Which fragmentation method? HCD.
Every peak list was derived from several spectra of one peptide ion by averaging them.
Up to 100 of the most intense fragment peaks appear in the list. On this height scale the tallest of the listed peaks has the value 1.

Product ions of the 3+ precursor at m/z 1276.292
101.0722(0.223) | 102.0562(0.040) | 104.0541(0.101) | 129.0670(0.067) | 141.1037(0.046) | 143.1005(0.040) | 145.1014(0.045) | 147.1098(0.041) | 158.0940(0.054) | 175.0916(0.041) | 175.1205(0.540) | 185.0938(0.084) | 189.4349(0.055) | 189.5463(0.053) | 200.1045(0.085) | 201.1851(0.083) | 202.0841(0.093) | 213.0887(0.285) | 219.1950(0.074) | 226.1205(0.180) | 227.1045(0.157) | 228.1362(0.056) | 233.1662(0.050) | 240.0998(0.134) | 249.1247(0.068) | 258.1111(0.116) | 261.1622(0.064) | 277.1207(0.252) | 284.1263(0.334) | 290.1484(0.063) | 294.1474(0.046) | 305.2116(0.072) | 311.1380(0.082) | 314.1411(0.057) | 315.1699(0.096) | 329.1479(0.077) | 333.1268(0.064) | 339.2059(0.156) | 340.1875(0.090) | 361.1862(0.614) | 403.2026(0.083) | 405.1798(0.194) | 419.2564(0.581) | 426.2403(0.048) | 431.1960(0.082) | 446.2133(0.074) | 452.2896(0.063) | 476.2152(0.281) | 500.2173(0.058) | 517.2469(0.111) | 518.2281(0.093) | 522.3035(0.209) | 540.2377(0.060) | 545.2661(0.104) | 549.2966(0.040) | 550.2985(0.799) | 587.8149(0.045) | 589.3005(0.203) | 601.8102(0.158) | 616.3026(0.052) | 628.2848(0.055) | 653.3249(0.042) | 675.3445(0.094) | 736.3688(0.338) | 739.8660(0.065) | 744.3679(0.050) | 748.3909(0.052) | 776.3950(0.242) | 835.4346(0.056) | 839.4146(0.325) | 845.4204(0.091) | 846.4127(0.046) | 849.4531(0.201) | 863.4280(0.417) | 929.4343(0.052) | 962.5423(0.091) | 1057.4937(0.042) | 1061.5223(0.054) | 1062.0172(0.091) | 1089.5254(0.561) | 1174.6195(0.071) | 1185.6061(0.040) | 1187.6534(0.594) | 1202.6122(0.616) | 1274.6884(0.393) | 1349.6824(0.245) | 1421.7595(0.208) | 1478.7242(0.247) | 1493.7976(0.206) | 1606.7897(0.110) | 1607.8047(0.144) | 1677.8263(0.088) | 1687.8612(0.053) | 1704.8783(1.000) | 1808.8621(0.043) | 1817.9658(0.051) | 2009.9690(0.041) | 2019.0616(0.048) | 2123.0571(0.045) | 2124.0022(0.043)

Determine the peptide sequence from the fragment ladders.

Precursor m/z 1276.292, charge 3+, neutral mass 3825.854 Da.

y series read C-terminus first; origin at water plus a proton (19.018):
y1 175.1205: +156.1027 = R
y2 290.1484: +115.0279 = D
y3 361.1862: +71.0378 = A
y4 476.2152: +115.0290 = D
y5 589.3005: +113.0853 = L/I
y6 736.3688: +147.0683 = F
y7 849.4531: +113.0843 = L/I
y8 962.5423: +113.0892 = L/I
y10 1187.6534: +225.1111 = a gap, perhaps P + Q
y11 1274.6884: +87.0350 = S
y12 1421.7595: +147.0711 = F
y14 1607.8047: +186.0452 = a gap, perhaps A + D, or E + G
From the last y ion up to MH+: 2219.06 = an unresolved gap

b series | from N-terminus | start H+ (1.007):
b1 419.2564: +418.2491 = N with the terminal +304.21
b2 550.2985: +131.0421 = M
b4 776.3950: +226.0965 = a gap, perhaps E + P
b5 863.4280: +87.0330 = S
b7 1089.5254: +226.0974 = a gap, perhaps E + P
b8 1202.6122: +113.0868 = L/I
b9 1349.6824: +147.0702 = F
b10 1478.7242: +129.0418 = E
b11 1606.7897: +128.0655 = Q
b12 1677.8263: +71.0366 = A
b13 1808.8621: +131.0358 = M

b 1808.8621 plus y 1607.8047 differs from the neutral mass plus two protons by 411.20 = an unresolved gap

What the steps support is (itraq8)-NM{226.0965}S{226.0974}LFEQAM{411.20}{186.0452}FS{225.1111}LLFLDADR; they leave the rest open. L is written for L/I.

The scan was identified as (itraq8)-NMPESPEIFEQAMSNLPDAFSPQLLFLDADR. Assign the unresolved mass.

PE accounts for the 226.0965 gap (calc. 226.095).
PE accounts for the 226.0974 gap (calc. 226.095).
SNLP accounts for the 411.20 gap (calc. 411.212).
DA accounts for the 186.0452 gap (calc. 186.064).
PQ accounts for the 225.1111 gap (calc. 225.111).
The whole peptide comes to 3825.854 Da, against 3825.854 measured.

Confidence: secure
Peak assignments: imm Q = 101.0722, imm E = 102.0562, imm M = 104.0541, y1-NH3+ = 158.0940, y1+ = 175.1205, internal-SP = 185.0938, internal-QA = 200.1045, internal-SN = 202.0841, internal-PD = 213.0887, internal-PQ = 226.1205, internal-PE = 227.1045, internal-NL = 228.1362, internal-IF-CO = 233.1662, internal-EQ-H2O = 240.0998, internal-FE-CO = 249.1247, internal-EQ = 258.1111, internal-IF = 261.1622, internal-FE = 277.1207, internal-PDA = 284.1263, y2+ = 290.1484, tag ion = 305.2116, internal-EQA-H2O = 311.1380, internal-PES = 314.1411, internal-SNL = 315.1699, internal-EQA = 329.1479, internal-MSN = 333.1268, internal-PQL = 339.2059, internal-PEI = 340.1875, y3+ = 361.1862, internal-AFSP = 403.2026, internal-FEQ = 405.1798, b1+ = 419.2564, internal-SPQL = 426.2403, internal-PDAF = 431.1960, internal-MSNL = 446.2133, internal-PQLL = 452.2896, y4+ = 476.2152, internal-PDAFS = 518.2281, a2+ = 522.3035, internal-PESPE = 540.2377, b2+ = 550.2985, y5+ = 589.3005, internal-PEIFE = 616.3026, internal-PESPEI = 653.3249, y6+ = 736.3688, internal-PEIFEQ = 744.3679, b4+ = 776.3950, a5+ = 835.4346, b5-H2O+ = 845.4204, b5-NH3+ = 846.4127, y7+ = 849.4531, b5+ = 863.4280, y8+ = 962.5423, a7+ = 1061.5223, b7+ = 1089.5254, a8+ = 1174.6195, y10+ = 1187.6534, b8+ = 1202.6122, y11+ = 1274.6884, b9+ = 1349.6824, y12+ = 1421.7595, b10+ = 1478.7242, b11+ = 1606.7897, y14+ = 1607.8047, b12+ = 1677.8263, y15-NH3+ = 1687.8612, y15+ = 1704.8783, b13+ = 1808.8621, y16+ = 1817.9658, b15+ = 2009.9690, y18+ = 2019.0616, b16+ = 2123.0571